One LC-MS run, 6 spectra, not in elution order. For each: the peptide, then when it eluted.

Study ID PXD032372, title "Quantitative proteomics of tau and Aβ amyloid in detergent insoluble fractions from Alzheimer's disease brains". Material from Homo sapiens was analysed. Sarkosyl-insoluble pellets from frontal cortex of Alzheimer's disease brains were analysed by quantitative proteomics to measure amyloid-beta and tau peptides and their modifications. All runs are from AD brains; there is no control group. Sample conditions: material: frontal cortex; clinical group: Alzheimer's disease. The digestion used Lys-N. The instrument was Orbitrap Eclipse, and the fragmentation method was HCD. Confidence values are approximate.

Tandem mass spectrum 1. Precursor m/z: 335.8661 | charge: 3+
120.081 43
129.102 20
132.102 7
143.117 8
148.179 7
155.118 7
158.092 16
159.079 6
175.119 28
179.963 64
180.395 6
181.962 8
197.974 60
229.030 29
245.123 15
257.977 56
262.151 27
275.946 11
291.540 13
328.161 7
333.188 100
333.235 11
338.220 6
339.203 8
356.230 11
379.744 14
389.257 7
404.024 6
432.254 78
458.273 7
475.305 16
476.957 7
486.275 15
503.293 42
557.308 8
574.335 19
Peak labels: imm(F) = 120.081 | y1-17 = 158.092 | y1 = 175.119 | y2-17 = 245.123 | y2 = 262.151 | y3 = 333.188 | b3-18 = 338.220 | b3-17 = 339.203 | b3 = 356.230 | y4 = 432.254 | a4 = 475.305 | b4-17 = 486.275 | b4 = 503.293 | b5-17 = 557.308 | b5 = 574.335
Possible peptides:
- KLNFAVASR 99%
tR = 35.7 min

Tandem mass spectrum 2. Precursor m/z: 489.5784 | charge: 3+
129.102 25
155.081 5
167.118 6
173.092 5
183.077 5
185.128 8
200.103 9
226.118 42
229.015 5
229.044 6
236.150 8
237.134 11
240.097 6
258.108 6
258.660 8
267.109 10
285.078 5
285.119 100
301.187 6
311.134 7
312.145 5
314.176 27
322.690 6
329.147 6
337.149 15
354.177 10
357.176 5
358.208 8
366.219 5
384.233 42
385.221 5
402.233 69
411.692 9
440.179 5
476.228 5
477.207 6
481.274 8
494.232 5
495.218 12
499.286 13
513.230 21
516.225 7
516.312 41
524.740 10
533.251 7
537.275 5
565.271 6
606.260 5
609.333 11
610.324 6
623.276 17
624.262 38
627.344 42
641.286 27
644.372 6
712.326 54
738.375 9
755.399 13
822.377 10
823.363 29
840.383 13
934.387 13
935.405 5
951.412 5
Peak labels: internal TA-18 = 155.081 | internal TA = 173.092 | internal QA = 200.103 | internal PQ = 226.118 | internal VH = 237.134 | internal QE-18 = 240.097 | internal QE = 258.108 | y2-18 = 267.109 | y2 = 285.119 | b3 = 301.187 | internal AQE-18 = 311.134 | y5-18^2+ = 312.145 | b6^2+ = 314.176 | internal AQE = 329.147 | internal PQQ = 354.177 | internal QEV = 357.176 | b4 = 402.233 | y7-18^2+ = 411.692 | b5-18 = 481.274 | internal QEVH = 494.232 | y4-18 = 495.218 | b5 = 499.286 | y4 = 513.230 | y9-17^2+ = 524.740 | y9^2+ = 533.251 | b6-18 = 609.333 | b6-17 = 610.324 | y5-18 = 623.276 | y5-17 = 624.262 | b6 = 627.344 | y5 = 641.286 | y6 = 712.326 | b7-17 = 738.375 | b7 = 755.399 | y7-18 = 822.377 | y7-17 = 823.363 | y7 = 840.383 | y8-17 = 951.412
Possible peptides:
- KTATPQQAQEVHE 99%
tR = 21.2 min

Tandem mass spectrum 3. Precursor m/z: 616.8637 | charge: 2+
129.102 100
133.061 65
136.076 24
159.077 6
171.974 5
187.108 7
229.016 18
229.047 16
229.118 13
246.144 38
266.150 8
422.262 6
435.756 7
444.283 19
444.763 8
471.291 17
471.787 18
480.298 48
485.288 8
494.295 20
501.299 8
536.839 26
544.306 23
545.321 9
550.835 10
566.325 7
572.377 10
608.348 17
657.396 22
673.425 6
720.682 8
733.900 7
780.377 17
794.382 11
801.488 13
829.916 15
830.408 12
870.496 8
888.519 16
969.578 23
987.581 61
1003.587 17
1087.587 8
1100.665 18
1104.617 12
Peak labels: y1 = 133.061 | internal TG = 159.077 | internal SV = 187.108 | y2-17 = 229.118 | y2 = 246.144 | b9-18^2+ = 435.756 | b4 = 444.283 | b9^2+ = 444.763 | b10-18^2+ = 485.288 | b10^2+ = 494.295 | y11-17^2+ = 544.306 | b11^2+ = 550.835 | b5 = 572.377 | precursor-17^2+ = 608.348 | b6 = 673.425 | b8 = 801.488 | b9-18 = 870.496 | b9 = 888.519 | b10-18 = 969.578 | b10 = 987.581 | y10 = 1003.587 | y11-17 = 1087.587 | b11 = 1100.665 | y11 = 1104.617
Possible peptides:
- KTTIKTGASVLN 99%
tR = 28.6 min

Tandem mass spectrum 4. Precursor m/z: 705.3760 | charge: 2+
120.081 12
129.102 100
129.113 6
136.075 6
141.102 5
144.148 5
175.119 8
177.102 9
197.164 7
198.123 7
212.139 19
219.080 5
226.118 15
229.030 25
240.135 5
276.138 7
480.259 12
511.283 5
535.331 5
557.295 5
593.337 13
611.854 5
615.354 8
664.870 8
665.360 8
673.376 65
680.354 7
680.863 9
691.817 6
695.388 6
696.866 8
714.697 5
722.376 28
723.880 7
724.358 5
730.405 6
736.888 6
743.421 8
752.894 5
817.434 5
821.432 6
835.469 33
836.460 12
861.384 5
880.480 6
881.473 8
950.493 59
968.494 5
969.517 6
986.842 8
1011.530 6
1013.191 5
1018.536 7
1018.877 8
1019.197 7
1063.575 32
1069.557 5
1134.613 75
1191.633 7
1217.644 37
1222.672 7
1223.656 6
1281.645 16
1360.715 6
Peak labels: imm(R) = 129.113 | imm(Y) = 136.075 | y1 = 175.119 | b2-64 = 212.139 | b2 = 276.138 | y4 = 480.259 | b5-64 = 511.283 | y5 = 593.337 | precursor-64^2+ = 673.376 | precursor-17^2+ = 696.866 | y6 = 722.376 | y7 = 835.469 | y8 = 950.493 | y9 = 1063.575 | y10 = 1134.613 | b11-18 = 1217.644 | y11 = 1281.645
Possible peptides:
- KM(+15.99)ALDIEIAAYR 99%
tR = 63.3 min

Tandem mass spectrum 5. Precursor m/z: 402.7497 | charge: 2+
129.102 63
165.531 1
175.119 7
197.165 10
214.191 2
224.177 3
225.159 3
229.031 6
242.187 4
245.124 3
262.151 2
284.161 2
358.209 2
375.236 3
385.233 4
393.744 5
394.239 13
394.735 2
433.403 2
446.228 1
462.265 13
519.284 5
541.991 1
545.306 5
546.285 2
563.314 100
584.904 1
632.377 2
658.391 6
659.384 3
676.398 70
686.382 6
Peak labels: y1 = 175.119 | a2 = 214.191 | b2-18 = 224.177 | b2-17 = 225.159 | b2 = 242.187 | y2-17 = 245.124 | y2 = 262.151 | y3-17 = 358.209 | y3 = 375.236 | precursor-18^2+ = 393.744 | precursor-17^2+ = 394.239 | y4 = 462.265 | y5-18 = 545.306 | y5-17 = 546.285 | y5 = 563.314 | y6-18 = 658.391 | y6 = 676.398
Possible peptides:
- KLTSLSR 99%
tR = 20.8 min

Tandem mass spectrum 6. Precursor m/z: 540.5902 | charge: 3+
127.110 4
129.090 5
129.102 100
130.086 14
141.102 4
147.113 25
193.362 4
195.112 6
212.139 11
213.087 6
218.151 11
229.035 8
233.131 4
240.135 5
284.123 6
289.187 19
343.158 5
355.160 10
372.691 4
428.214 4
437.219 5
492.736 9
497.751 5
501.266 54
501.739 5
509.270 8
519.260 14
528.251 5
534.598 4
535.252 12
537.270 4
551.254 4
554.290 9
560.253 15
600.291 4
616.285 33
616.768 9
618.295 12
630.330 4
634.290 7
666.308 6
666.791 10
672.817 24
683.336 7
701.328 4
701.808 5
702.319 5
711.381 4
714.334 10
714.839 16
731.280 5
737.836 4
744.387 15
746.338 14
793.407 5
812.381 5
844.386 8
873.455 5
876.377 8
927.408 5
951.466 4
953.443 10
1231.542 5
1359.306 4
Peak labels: y1-18 = 129.102 | y1-17 = 130.086 | y1 = 147.113 | b3^2+ = 195.112 | b2-64 = 212.139 | internal DP = 213.087 | y2 = 218.151 | internal PDA = 284.123 | y3 = 289.187 | internal LGGD = 343.158 | internal PDAA = 355.160 | y8-18^2+ = 428.214 | y8^2+ = 437.219 | y9-18^2+ = 492.736 | y5 = 501.266 | y9^2+ = 501.739 | precursor-64^3+ = 519.260 | b10-18^2+ = 551.254 | b6-64 = 554.290 | b10^2+ = 560.253 | y6 = 616.285 | b6 = 618.295 | y13^2+ = 672.817 | b7-64 = 683.336 | b13^2+ = 701.808 | y14-64^2+ = 714.334 | y14-64^2+ isotope = 714.839 | y7 = 744.387 | y14^2+ = 746.338 | b8-64 = 812.381 | b8 = 876.377 | y12 = 1231.542
Possible peptides:
- KM(+15.99)LGGDEEKDPDAAK 99%
tR = 21.9 min